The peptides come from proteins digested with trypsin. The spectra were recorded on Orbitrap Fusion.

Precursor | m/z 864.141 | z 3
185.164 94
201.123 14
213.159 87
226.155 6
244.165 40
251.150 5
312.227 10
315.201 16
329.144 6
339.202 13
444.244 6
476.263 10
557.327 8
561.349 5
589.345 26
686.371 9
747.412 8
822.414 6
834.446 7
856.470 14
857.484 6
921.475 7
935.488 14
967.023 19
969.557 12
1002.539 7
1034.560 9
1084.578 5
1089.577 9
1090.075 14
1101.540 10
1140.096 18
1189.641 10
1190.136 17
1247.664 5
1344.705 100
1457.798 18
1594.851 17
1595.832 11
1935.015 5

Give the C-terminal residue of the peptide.
Lysine (K)

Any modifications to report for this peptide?
No, none to report.

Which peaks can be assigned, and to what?
244.165	y2
315.201	y3
444.244	y4
557.327	y5
686.371	y6
856.470	y8
969.557	y9
1084.578	y10
1247.664	y11
1344.705	y12
1457.798	y13
1594.851	y14
967.023	y17++
1002.539	y18++
1089.577	y20++
1140.096	y21++
1189.641	y22++
213.159	b2
312.227	b3
226.155	y2-H2O
185.164	a2
201.123	int(VT)
251.150	int(HL)
339.202	int(PLQ)
476.263	int(PLQH)
589.345	int(PLQHL)
1090.075	y20++ iso1
1190.136	y22++ iso1

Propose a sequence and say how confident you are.
LVVTSSAPLQHLPYDLGLELEAPK (0.99)

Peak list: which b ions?
b2 and b3.